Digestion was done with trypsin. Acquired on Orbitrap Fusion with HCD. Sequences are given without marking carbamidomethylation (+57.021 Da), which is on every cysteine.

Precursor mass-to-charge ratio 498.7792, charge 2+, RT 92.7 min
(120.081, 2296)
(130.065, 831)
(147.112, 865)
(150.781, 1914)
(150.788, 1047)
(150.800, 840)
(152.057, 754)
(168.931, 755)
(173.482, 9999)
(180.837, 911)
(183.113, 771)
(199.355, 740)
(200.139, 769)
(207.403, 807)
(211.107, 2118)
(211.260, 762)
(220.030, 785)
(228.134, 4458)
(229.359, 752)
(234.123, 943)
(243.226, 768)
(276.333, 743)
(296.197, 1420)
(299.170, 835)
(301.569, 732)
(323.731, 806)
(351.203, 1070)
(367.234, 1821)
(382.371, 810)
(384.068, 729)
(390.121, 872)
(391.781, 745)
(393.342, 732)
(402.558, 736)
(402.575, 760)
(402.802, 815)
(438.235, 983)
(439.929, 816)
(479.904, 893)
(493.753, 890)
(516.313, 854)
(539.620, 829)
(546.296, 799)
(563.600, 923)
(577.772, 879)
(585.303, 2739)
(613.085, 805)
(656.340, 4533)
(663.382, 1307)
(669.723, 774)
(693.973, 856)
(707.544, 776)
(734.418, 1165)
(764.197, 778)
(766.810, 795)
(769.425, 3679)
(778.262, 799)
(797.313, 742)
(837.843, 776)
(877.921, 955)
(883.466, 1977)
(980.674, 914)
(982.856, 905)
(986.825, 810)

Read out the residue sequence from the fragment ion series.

The precursor appears at m/z 498.7792 with charge 2+; its neutral mass is 995.544 Da.

In the y series, reading runs from the C-terminus and begins at water plus a proton (19.018):
y1 147.112: +128.094 = K
y3 351.203: +204.091 = possibly F + G (order not shown)
y4 438.235: +87.032 = S
y5 585.303: +147.068 = F
y6 656.340: +71.037 = A
y7 769.425: +113.085 = L/I
y8 883.466: +114.041 = N
Subtracting the last y ion from MH+: 113.09 = L/I

Partial sequence: LNLAFS{204.091}K. L = Leu or Ile.

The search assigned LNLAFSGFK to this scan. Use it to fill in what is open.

Gap 204.091 -> GF (204.090)
Total: 995.544 Da calculated, 995.544 Da from the precursor.

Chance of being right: 0.99
Matched peaks: 147.112 [y1 +K] | 351.203 [y3 +GF] | 438.235 [y4 +S] | 585.303 [y5 +F] | 656.340 [y6 +A] | 769.425 [y7 +L] | 883.466 [y8 +N] | 228.134 [b2 +LN] | 211.107 [b2-17] | 200.139 [a2] | 299.170 [internal NLA] | 120.081 [immonium F]